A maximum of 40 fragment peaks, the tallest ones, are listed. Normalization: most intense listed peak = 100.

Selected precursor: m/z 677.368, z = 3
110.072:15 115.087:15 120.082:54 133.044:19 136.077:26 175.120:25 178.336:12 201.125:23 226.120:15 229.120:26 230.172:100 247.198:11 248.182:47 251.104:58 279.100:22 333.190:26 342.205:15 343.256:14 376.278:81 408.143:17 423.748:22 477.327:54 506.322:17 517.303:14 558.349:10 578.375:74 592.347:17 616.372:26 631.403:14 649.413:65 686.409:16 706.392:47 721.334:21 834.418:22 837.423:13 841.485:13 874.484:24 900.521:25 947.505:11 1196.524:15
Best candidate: VELLHNPAFC[Carbamidomethyl]SLATTK[TMT6plex] (confident)
Calculated monoisotopic mass: 2029.0869 Da
Share of listed intensity explained: 55%
Species: Homo sapiens
Order taken from the database: V1-E2, L4-H5, P7-A8, F9-L12
Identified fragments: 110.072 [imm H], 120.082 [imm F], 133.044 [imm C(cam)], 201.125 [a2], 229.120 [b2], 230.172 [intact tag], 342.205 [b3], 376.278 [y1], 477.327 [y2], 578.375 [y3], 592.347 [b5], 631.403 [y4-H2O], 649.413 [y4], 706.392 [b6], 874.484 [b8]

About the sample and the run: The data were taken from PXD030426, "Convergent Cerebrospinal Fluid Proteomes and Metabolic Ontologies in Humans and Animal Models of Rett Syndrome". Species in the dataset: Homo sapiens and Rattus norvegicus. Proteolysis was carried out with trypsin. The instrument was Orbitrap Fusion Lumos, and the fragmentation method was HCD.